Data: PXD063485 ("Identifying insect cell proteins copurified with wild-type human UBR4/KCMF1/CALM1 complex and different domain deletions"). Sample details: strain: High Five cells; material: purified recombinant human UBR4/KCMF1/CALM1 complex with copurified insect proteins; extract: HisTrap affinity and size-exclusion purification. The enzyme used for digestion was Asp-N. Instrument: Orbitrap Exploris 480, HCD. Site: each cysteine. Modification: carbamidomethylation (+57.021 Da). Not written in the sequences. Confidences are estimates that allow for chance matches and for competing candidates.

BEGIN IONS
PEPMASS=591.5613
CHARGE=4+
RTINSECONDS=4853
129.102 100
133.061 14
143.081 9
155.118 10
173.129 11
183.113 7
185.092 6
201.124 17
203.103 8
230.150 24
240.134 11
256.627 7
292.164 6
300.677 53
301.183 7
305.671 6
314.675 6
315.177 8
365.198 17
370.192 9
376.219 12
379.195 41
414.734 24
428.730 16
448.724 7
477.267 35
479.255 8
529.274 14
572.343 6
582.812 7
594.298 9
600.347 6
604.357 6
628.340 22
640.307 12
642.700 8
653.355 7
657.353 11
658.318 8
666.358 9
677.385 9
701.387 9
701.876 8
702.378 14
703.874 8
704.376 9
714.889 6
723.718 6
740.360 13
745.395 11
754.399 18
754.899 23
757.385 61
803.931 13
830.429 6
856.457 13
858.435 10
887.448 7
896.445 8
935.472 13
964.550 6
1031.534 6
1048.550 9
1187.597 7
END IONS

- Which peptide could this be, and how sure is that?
  KRDEVEVTTEKIEESITKAAS
Posterior probability: 0.99

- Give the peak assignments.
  {"143.081": "AA internal", "173.129": "VT-CO internal", "183.113": "VT-H2O internal", "185.092": "TT-H2O internal", "201.124": "VT internal", "203.103": "TT internal", "230.150": "TK internal", "256.627": "b(4)-NH3^2", "305.671": "b(5)-H2O^2", "314.675": "b(5)^2", "370.192": "b(6)-H2O^2", "376.219": "y(4)", "379.195": "b(6)^2", "428.730": "b(7)^2", "477.267": "y(5)", "479.255": "b(8)^2", "529.274": "b(4)", "572.343": "y(6)-H2O", "594.298": "b(10)^2", "600.347": "a(5)", "628.340": "b(5)", "653.355": "y(12)^2", "677.385": "y(7)", "703.874": "y(13)^2", "704.376": "y(13)^2 M+1", "714.889": "b(12)^2", "740.360": "b(6)-NH3", "745.395": "y(14)-H2O^2", "754.399": "y(14)^2", "754.899": "y(14)^2 M+1", "757.385": "b(6)", "803.931": "y(15)^2", "856.457": "b(7)", "887.448": "b(15)^2", "935.472": "y(9)", "1031.534": "y(10)-NH3", "1048.550": "y(10)", "1187.597": "b(10)"}

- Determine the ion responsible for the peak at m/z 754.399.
  m/z 754.399, ion y(14)^2, the last 14 residues (TTEKIEESITKAAS), charge 2+.